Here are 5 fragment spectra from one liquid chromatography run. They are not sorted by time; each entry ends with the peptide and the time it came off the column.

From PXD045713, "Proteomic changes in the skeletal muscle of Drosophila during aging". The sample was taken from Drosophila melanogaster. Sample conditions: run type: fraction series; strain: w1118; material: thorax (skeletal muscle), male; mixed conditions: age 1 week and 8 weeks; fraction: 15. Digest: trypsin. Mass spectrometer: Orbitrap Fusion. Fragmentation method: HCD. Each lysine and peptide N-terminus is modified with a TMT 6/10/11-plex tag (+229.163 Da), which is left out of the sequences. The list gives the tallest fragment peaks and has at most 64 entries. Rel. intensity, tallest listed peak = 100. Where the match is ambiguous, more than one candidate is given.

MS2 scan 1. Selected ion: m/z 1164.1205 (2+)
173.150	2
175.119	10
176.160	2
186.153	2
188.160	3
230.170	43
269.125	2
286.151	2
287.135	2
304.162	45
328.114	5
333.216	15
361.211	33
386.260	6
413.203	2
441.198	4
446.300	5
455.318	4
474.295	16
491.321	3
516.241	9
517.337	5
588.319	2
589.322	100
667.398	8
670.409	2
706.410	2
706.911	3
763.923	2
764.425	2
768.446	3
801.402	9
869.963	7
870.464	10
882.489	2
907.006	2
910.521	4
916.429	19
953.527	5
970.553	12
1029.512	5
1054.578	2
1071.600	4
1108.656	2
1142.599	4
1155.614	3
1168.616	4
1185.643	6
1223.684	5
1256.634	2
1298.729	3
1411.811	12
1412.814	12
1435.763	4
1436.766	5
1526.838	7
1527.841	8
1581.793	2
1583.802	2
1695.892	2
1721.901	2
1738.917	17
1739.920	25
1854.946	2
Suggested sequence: MLDPDDLINTPKPDER
Assignment confidence: 0.99
Assigned peaks:
173.150	2	n/a
175.119	10	y1
176.160	2	n/a
186.153	2	n/a
188.160	3	n/a
230.170	43	tag ion
269.125	2	n/a
286.151	2	y2-H2O
287.135	2	y2-NH3
304.162	45	y2
328.114	5	DPD internal
333.216	15	a1
361.211	33	b1
386.260	6	n/a
413.203	2	n/a
441.198	4	LDPD internal
446.300	5	a2
455.318	4	PK internal
474.295	16	b2
491.321	3	n/a
516.241	9	y4
517.337	5	n/a
588.319	2	n/a
589.322	100	b3
667.398	8	PKPD internal
670.409	2	NTPK internal
706.410	2	y10^2+
706.911	3	y10^2+ isotope
763.923	2	y11^2+
764.425	2	y11^2+ isotope
768.446	3	n/a
801.402	9	b5
869.963	7	y13^2+
870.464	10	y13^2+ isotope
882.489	2	n/a
907.006	2	n/a
910.521	4	n/a
916.429	19	b6
953.527	5	y6-NH3
970.553	12	y6
1029.512	5	b7
1054.578	2	y7-NH3
1071.600	4	y7
1108.656	2	n/a
1142.599	4	b8
1155.614	3	parent-NH3^2+
1168.616	4	y8-NH3
1185.643	6	y8
1223.684	5	n/a
1256.634	2	b9
1298.729	3	y9
1411.811	12	y10
1412.814	12	y10 isotope
1435.763	4	n/a
1436.766	5	n/a
1526.838	7	y11
1527.841	8	y11 isotope
1581.793	2	n/a
1583.802	2	n/a
1695.892	2	n/a
1721.901	2	y13-NH3
1738.917	17	y13
1739.920	25	y13 isotope
1854.946	2	n/a
Elution time: 84.8 minutes

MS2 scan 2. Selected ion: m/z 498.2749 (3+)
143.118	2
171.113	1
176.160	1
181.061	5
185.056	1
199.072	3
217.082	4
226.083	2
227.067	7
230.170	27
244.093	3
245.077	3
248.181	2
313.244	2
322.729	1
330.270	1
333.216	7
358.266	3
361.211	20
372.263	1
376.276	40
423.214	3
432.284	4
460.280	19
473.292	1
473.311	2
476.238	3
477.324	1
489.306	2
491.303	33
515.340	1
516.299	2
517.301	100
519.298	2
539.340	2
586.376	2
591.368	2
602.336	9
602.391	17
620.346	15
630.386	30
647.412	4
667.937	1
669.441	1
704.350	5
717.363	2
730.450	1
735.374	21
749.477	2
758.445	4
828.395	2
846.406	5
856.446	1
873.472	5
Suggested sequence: MVGLQDEDK
Assignment confidence: 0.99
Assigned peaks:
143.118	2	GL-CO internal
171.113	1	GL internal
176.160	1	n/a
181.061	5	n/a
185.056	1	n/a
199.072	3	n/a
217.082	4	DE-CO internal
226.083	2	n/a
227.067	7	DE-H2O internal
230.170	27	tag ion
244.093	3	QD internal
245.077	3	DE internal
248.181	2	n/a
313.244	2	n/a
322.729	1	n/a
330.270	1	n/a
333.216	7	a1
358.266	3	y1-H2O
361.211	20	b1
372.263	1	n/a
376.276	40	y1
423.214	3	y5-H2O^2+
432.284	4	a2
460.280	19	b2
473.292	1	y2-H2O
473.311	2	n/a
476.238	3	n/a
477.324	1	n/a
489.306	2	a3
491.303	33	y2
515.340	1	n/a
516.299	2	n/a
517.301	100	b3
519.298	2	n/a
539.340	2	n/a
586.376	2	n/a
591.368	2	n/a
602.336	9	y3-H2O
602.391	17	a4
620.346	15	y3
630.386	30	b4
647.412	4	n/a
667.937	1	n/a
669.441	1	n/a
704.350	5	n/a
717.363	2	y4-H2O
730.450	1	a5
735.374	21	y4
749.477	2	n/a
758.445	4	b5
828.395	2	n/a
846.406	5	y5-NH3
856.446	1	b6-NH3
873.472	5	b6
Elution time: 49.1 minutes

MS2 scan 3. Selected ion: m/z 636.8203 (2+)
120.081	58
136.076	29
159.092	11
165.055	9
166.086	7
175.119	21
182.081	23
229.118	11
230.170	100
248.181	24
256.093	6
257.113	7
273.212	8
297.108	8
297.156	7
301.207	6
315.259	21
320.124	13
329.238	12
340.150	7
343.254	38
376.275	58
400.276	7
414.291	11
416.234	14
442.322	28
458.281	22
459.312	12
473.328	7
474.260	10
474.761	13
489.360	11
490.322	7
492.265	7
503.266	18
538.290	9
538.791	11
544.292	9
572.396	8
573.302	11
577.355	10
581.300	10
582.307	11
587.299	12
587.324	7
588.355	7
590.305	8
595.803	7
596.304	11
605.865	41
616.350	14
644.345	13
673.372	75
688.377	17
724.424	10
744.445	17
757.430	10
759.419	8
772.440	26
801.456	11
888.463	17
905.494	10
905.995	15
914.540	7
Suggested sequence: ADSLGVFGDY
Assignment confidence: 0.99
Assigned peaks:
120.081	58	F immonium
136.076	29	Y immonium
159.092	11	n/a
165.055	9	n/a
166.086	7	n/a
175.119	21	n/a
182.081	23	y1
229.118	11	n/a
230.170	100	tag ion
248.181	24	n/a
256.093	6	n/a
257.113	7	n/a
273.212	8	a1
297.108	8	y2
297.156	7	n/a
301.207	6	b1
315.259	21	n/a
320.124	13	FGD internal
329.238	12	n/a
340.150	7	n/a
343.254	38	n/a
376.275	58	n/a
400.276	7	n/a
414.291	11	n/a
416.234	14	b2
442.322	28	n/a
458.281	22	n/a
459.312	12	n/a
473.328	7	n/a
474.260	10	n/a
474.761	13	n/a
489.360	11	n/a
490.322	7	n/a
492.265	7	n/a
503.266	18	b3
538.290	9	n/a
538.791	11	n/a
544.292	9	n/a
572.396	8	n/a
573.302	11	n/a
577.355	10	n/a
581.300	10	n/a
582.307	11	n/a
587.299	12	n/a
587.324	7	n/a
588.355	7	a4
590.305	8	n/a
595.803	7	n/a
596.304	11	n/a
605.865	41	n/a
616.350	14	b4
644.345	13	n/a
673.372	75	b5
688.377	17	n/a
724.424	10	n/a
744.445	17	a6
757.430	10	n/a
759.419	8	n/a
772.440	26	b6
801.456	11	n/a
888.463	17	n/a
905.494	10	n/a
905.995	15	n/a
914.540	7	n/a
Elution time: 92.6 minutes

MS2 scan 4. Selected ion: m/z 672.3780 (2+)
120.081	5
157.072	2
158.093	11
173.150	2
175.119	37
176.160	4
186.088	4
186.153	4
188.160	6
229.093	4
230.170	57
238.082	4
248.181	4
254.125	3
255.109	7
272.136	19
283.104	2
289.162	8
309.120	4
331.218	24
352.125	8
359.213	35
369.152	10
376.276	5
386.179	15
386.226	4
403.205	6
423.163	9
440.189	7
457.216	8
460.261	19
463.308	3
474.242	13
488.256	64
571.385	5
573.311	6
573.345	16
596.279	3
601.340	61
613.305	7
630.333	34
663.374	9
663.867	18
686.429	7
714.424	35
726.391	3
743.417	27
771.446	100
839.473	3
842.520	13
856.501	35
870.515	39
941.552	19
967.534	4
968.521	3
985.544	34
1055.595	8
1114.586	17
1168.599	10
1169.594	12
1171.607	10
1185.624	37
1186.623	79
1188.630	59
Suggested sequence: EELLGVANNR
Assignment confidence: 0.99
Assigned peaks:
120.081	5	n/a
157.072	2	n/a
158.093	11	y1-NH3
173.150	2	n/a
175.119	37	y1
176.160	4	n/a
186.088	4	AN internal
186.153	4	n/a
188.160	6	n/a
229.093	4	NN internal
230.170	57	tag ion
238.082	4	n/a
248.181	4	n/a
254.125	3	n/a
255.109	7	n/a
272.136	19	y2-NH3
283.104	2	n/a
289.162	8	y2
309.120	4	n/a
331.218	24	a1
352.125	8	n/a
359.213	35	b1
369.152	10	n/a
376.276	5	n/a
386.179	15	y3-NH3
386.226	4	n/a
403.205	6	y3
423.163	9	n/a
440.189	7	n/a
457.216	8	y4-NH3
460.261	19	a2
463.308	3	n/a
474.242	13	y4
488.256	64	b2
571.385	5	n/a
573.311	6	y5
573.345	16	a3
596.279	3	n/a
601.340	61	b3
613.305	7	y6-NH3
630.333	34	y6
663.374	9	parent-H2O^2+
663.867	18	parent-NH3^2+
686.429	7	a4
714.424	35	b4
726.391	3	y7-NH3
743.417	27	y7
771.446	100	b5
839.473	3	y8-NH3
842.520	13	a6
856.501	35	y8
870.515	39	b6
941.552	19	b7
967.534	4	y9-H2O
968.521	3	y9-NH3
985.544	34	y9
1055.595	8	b8
1114.586	17	n/a
1168.599	10	n/a
1169.594	12	n/a
1171.607	10	n/a
1185.624	37	n/a
1186.623	79	n/a
1188.630	59	n/a
Elution time: 46.9 minutes

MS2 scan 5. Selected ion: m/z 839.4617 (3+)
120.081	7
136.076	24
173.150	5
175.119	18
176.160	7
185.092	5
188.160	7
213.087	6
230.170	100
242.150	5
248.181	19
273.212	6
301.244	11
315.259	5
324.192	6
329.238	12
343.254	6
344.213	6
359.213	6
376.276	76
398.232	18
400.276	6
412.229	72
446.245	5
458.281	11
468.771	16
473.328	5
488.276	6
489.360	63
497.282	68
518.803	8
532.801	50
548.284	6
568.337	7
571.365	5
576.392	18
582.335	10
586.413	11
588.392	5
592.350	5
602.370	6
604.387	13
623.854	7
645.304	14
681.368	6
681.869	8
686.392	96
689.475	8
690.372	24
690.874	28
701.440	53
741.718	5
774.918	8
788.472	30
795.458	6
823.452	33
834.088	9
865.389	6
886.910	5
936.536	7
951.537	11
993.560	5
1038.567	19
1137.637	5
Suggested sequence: VELDHLGAVTDVSYSPDLK
Assignment confidence: 0.99
Assigned peaks:
120.081	7	n/a
136.076	24	Y immonium
173.150	5	n/a
175.119	18	n/a
176.160	7	n/a
185.092	5	SP internal
188.160	7	n/a
213.087	6	PD internal
230.170	100	tag ion
242.150	5	LGA internal
248.181	19	n/a
273.212	6	n/a
301.244	11	a1
315.259	5	n/a
324.192	6	n/a
329.238	12	b1
343.254	6	n/a
344.213	6	n/a
359.213	6	n/a
376.276	76	y1
398.232	18	n/a
400.276	6	n/a
412.229	72	b5^2+
446.245	5	n/a
458.281	11	b2
468.771	16	b6^2+
473.328	5	n/a
488.276	6	b7-H2O^2+
489.360	63	y2
497.282	68	b7^2+
518.803	8	n/a
532.801	50	b8^2+
548.284	6	n/a
568.337	7	n/a
571.365	5	b3
576.392	18	n/a
582.335	10	b9^2+
586.413	11	n/a
588.392	5	n/a
592.350	5	n/a
602.370	6	n/a
604.387	13	y3
623.854	7	b10-H2O^2+
645.304	14	n/a
681.368	6	b11-H2O^2+
681.869	8	b11-H2O^2+ isotope
686.392	96	b4
689.475	8	n/a
690.372	24	b11^2+
690.874	28	b11^2+ isotope
701.440	53	y4
741.718	5	n/a
774.918	8	n/a
788.472	30	y5
795.458	6	a5
823.452	33	b5
834.088	9	n/a
865.389	6	n/a
886.910	5	n/a
936.536	7	b6
951.537	11	y6
993.560	5	b7
1038.567	19	y7
1137.637	5	y8
Elution time: 91.7 minutes